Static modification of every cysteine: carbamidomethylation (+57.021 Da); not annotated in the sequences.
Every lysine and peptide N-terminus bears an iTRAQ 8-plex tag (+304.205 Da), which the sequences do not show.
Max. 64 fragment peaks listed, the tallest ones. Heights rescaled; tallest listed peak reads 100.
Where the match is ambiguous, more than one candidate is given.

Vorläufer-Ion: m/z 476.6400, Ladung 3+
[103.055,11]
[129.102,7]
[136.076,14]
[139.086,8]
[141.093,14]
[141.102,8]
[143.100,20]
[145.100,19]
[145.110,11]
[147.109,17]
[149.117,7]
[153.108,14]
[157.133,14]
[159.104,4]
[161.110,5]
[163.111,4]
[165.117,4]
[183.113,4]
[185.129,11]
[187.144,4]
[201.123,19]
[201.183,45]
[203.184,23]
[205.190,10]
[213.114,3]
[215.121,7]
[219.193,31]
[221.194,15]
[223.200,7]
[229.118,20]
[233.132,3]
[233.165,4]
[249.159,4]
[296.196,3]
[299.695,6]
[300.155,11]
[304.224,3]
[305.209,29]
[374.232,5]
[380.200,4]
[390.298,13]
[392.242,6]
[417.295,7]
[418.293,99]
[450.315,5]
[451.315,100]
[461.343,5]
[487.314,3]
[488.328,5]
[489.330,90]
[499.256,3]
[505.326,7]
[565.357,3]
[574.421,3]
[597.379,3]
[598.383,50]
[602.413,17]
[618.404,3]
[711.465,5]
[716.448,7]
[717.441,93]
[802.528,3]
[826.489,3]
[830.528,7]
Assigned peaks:
mz,ion
451.315,y(1) +K
598.383,y(2) +F
299.695,y(2)^2+
711.465,y(3) +L
826.489,y(4) +D
418.293,b(1) +I
489.330,b(2) +A
602.413,b(3) +I
717.441,b(4) +D
830.528,b(5) +L
390.298,a(1)
574.421,a(3)
802.528,a(5)
157.133,int AI-CO
185.129,int AI
201.123,int ID-CO
229.118,int ID
300.155,int AID
305.209,tag ion
Candidate peptides:
1. IAIDLFK (firm)
Molecular formula: C54[13C]14H114N14[15N]2O16 | Precursor mass error: -1.9 ppm | Backbone bonds with an ion: 6 of 6 | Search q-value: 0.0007

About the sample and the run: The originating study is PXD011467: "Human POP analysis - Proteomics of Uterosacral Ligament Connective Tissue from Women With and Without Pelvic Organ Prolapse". The sample is from Homo sapiens. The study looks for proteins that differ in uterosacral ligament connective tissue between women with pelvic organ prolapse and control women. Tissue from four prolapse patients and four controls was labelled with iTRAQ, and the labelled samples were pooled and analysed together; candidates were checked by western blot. Experimental condition: material: uterosacral ligament connective tissue. Proteolytic enzyme: trypsin. What were the spectra measured on? Q Exactive.